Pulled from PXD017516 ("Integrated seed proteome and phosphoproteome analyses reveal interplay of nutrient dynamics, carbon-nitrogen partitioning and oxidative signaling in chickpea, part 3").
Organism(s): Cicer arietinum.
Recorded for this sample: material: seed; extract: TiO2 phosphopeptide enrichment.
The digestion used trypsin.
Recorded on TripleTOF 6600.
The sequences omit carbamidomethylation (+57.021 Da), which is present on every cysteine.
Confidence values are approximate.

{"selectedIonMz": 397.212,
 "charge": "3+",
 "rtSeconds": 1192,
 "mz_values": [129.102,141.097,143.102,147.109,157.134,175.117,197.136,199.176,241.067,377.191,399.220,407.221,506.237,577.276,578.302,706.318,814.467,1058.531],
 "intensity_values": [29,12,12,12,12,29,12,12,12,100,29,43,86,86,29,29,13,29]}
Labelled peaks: 175.117 (y1); 377.191 (y3); 506.237 (y4); 577.276 (y5); 706.318 (y6); 407.221 (b7(2+)); 1058.531 (y9-18)
Top candidate: IKEIEAEMAR
Confidence in the match: 99%
Could also be: none
Calculated monoisotopic mass: 1188.6173 Da
Matched intensity: 69%
Protein match: Developmentally-regulated G-protein 2 (LOC101503677, A0A1S2YVA4)
Position in protein: 7-16